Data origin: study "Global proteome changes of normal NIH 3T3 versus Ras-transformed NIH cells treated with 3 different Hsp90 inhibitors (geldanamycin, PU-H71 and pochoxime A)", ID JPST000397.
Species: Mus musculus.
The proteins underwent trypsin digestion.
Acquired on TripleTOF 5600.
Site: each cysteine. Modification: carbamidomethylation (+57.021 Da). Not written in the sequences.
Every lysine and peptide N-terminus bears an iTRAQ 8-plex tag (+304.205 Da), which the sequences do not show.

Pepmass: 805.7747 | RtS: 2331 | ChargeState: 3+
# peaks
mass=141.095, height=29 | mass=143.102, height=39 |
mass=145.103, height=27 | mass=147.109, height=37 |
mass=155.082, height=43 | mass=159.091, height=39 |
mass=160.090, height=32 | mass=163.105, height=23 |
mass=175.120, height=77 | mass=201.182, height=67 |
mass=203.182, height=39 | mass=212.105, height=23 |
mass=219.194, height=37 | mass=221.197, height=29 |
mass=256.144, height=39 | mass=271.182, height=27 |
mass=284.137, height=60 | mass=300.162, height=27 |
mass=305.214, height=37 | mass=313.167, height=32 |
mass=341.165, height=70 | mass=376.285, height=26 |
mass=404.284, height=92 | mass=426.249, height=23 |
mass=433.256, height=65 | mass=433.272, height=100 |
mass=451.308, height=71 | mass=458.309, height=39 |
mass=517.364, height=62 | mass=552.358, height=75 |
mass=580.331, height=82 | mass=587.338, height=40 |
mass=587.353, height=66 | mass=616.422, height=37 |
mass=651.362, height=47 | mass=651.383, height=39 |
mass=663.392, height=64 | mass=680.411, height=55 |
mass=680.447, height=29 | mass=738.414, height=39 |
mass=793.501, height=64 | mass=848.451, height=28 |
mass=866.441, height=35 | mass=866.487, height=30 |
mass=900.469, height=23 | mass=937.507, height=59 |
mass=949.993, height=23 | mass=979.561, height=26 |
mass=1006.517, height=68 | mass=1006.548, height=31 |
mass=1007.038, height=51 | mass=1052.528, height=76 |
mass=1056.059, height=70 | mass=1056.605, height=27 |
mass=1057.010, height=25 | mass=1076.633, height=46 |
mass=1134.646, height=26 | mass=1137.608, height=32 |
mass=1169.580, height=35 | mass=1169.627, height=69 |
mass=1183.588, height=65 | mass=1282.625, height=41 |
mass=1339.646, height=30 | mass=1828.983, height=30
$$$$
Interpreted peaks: 175.120 [y1] | 305.214 [cleaved tag] | 376.285 [a1] | 404.284 [b1] | 458.309 [y4] | 517.364 [b2] | 587.353 [y5] | 616.422 [b3] | 663.392 [b10-H2O++] | 900.469 [y16++] | 949.993 [y17++] | 1006.517 [b16-NH3++] | 1006.548 [y18++] | 1056.059 [b17-NH3++] | 1169.627 [y10] | 1828.983 [b14]
Candidates, best first:
1. VLVMGATNRPQELDEAVLR, fair
2. QFASQANMVGPWIQTK as its M+1 isotope, speculative
Different peptides fit this precursor.
Neutral mass: 2414.302 Da